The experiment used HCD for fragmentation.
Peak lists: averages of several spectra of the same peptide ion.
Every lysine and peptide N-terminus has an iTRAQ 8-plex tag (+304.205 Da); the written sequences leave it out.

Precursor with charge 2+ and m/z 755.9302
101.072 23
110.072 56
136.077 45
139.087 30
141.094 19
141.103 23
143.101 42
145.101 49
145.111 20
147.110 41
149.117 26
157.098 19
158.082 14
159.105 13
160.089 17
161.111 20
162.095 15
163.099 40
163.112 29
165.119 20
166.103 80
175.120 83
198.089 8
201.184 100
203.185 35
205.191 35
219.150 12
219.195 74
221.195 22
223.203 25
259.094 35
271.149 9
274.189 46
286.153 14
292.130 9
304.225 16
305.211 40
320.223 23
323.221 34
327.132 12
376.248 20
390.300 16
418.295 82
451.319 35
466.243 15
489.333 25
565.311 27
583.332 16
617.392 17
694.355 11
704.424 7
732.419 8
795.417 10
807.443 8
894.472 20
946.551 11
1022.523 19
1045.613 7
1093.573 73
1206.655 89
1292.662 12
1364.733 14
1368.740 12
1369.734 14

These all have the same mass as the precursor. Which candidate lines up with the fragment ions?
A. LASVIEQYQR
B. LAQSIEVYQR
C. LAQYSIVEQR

B (LAQSIEVYQR). Looking at matched b and y ions, we get 7 for A, 14 for B and 7 for C.

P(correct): 99%
Annotated peaks: 101.072 immonium Q; 136.077 immonium Y; 175.120 y1; 286.153 y2-17; 305.211 tag ion; 390.300 a1; 418.295 b1; 466.243 y3; 489.333 b2; 565.311 y4; 617.392 b3; 694.355 y5; 704.424 b4; 807.443 y6; 894.472 y7; 946.551 b6; 1022.523 y8; 1045.613 b7; 1093.573 y9